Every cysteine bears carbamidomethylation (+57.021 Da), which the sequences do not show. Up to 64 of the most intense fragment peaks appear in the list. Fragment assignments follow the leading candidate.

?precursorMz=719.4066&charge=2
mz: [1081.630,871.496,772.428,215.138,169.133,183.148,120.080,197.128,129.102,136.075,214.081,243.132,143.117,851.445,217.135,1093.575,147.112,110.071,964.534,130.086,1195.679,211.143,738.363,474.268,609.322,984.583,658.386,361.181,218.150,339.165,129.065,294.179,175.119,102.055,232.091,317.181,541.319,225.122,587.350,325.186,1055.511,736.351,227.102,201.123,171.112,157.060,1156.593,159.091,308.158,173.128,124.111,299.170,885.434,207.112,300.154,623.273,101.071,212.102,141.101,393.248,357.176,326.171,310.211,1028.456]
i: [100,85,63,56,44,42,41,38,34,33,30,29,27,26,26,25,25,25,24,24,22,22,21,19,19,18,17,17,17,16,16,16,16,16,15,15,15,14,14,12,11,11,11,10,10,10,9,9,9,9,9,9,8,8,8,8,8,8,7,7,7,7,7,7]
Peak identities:
ion	m/z
y1 +R	175.119
y3 +GE	361.181
y4 +I	474.268
y5 +I	587.350
y6 +A	658.386
y7 +N	772.428
y8 +V	871.496
y9 +I	984.583
y10 +P	1081.630
y10^2+	541.319
y11 +N	1195.679
b2 +EI	243.132
b3 +N	357.176
b9	964.534
b2-H2O	225.122
b3-H2O	339.165
a1	102.055
a2	215.138
internal IG-CO	143.117
internal IG	171.112
internal PI-CO	183.148
internal PI	211.143
internal NP	212.102
internal NAI	299.170
internal IGE	300.154
internal PIV	310.211
internal INP	325.186
Top hit: EINPIVNAIIGER
Est. probability: 99%
Mods: none; Chemical formula: C63H108N18O20; Mass error: -0.1 ppm; Matched intensity: 52%; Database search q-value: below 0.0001; From protein: FAAH2 (MEDL_12711, A0A8S3QMI2); Location: 58-70; Taxon: Mytilus edulis; Order not shown by the fragments: E1-I2, G11-E12

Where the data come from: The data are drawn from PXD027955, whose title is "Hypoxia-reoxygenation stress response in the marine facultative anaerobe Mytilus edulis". Origin (species): Mytilus edulis. The sample: material: digestive gland mitochondria; extract: phosphoprotein enrichment; treatment: normoxic control. The digesting enzyme was trypsin. Spectra were acquired on Q Exactive.